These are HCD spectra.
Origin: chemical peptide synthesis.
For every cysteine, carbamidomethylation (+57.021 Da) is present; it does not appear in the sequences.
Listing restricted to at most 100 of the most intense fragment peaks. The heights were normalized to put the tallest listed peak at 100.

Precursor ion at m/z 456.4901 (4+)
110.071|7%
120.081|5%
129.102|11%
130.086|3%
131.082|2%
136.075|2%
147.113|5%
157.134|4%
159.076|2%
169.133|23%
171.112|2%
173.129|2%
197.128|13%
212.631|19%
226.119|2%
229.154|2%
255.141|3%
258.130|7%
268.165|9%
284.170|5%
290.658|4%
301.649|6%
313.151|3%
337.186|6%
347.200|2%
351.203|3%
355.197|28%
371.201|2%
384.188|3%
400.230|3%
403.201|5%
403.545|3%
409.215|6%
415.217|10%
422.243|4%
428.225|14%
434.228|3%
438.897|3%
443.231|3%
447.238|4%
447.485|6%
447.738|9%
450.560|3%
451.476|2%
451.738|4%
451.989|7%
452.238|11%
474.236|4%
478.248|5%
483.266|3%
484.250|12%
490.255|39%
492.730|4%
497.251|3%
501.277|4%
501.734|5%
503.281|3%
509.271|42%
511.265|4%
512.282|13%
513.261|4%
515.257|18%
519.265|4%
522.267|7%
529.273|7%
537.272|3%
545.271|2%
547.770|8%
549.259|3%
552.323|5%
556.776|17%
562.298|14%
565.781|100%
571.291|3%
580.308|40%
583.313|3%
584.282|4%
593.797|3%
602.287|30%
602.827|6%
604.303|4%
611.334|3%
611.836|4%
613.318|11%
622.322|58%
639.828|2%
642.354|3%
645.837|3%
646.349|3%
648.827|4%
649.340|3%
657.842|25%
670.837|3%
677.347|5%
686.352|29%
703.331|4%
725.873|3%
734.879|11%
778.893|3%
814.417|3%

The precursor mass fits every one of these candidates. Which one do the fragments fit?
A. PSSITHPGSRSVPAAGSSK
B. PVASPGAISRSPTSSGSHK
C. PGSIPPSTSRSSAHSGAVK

Which one? B, PVASPGAISRSPTSSGSHK. How many b and y ions match? 1 for A, 26 for B and 6 for C.

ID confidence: 99%
Matched peaks:
  147.113 y1
  284.170 y2
  371.201 y3
  428.225 y4
  515.257 y5
  258.130 y5²⁺
  602.287 y6
  301.649 y6²⁺
  703.331 y7
  522.267 y10²⁺
  565.781 y11²⁺
  622.322 y12²⁺
  415.217 y12³⁺
  657.842 y13²⁺
  438.897 y13³⁺
  686.352 y14²⁺
  734.879 y15²⁺
  490.255 y15³⁺
  519.265 y16³⁺
  197.128 b2
  268.165 b3
  355.197 b4
  509.271 b6
  580.308 b7
  512.282 b11²⁺
  611.334 b13²⁺
  129.102 y1-H2O
  130.086 y1-NH3
  497.251 y5-H2O
  584.282 y6-H2O
  513.261 y10-H2O²⁺
  556.776 y11-H2O²⁺
  613.318 y12-H2O²⁺
  677.347 y14-H2O²⁺
  725.873 y15-H2O²⁺
  337.186 b4-H2O
  562.298 b7-H2O
  503.281 b11-H2O²⁺
  645.837 b14-H2O²⁺
  169.133 a2
  451.989 parent-H2O⁴⁺
  452.238 parent-NH3⁴⁺
  131.082 int. AS-CO
  159.076 int. AS
  171.112 int. VA
  226.119 int. PGA
  313.151 int. ASPG
  110.071 H immonium
  611.836 b13²⁺ isotope